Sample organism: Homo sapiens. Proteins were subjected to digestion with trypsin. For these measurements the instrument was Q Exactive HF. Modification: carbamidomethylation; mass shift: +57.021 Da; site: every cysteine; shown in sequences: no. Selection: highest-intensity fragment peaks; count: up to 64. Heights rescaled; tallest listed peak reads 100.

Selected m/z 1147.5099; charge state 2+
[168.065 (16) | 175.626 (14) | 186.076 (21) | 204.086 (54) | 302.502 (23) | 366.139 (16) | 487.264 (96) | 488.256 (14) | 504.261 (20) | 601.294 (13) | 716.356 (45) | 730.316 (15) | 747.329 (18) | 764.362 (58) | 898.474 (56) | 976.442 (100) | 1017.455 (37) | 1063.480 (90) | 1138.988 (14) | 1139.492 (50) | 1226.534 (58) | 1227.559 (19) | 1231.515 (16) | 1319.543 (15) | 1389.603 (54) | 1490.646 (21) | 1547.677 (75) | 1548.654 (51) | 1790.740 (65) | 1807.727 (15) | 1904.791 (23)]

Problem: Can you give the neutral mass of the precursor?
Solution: With 1.00728 as the proton mass, (m/z − 1.00728) × 2 = 2293.005 Da.

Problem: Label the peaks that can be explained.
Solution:
- 976.442: y(8)
- 487.264: y(4)
- 1063.480: y(9)
- 1547.677: y(13)
- 1790.740: y(15)
- 764.362: y(6)
- 1226.534: y(10)
- 1389.603: y(11)
- 1904.791: b(16)
- 1490.646: y(12)
- 504.261: b(4)
- 747.329: b(6)
- 1231.515: b(10)
- 730.316: b(6)-NH3
- 1807.727: b(15)
- 1138.988: precursor-NH3^2
- 601.294: y(5)

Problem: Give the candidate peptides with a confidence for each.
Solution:
1. FNKNNEGTYYSPN(deam)YNPQSR	near certain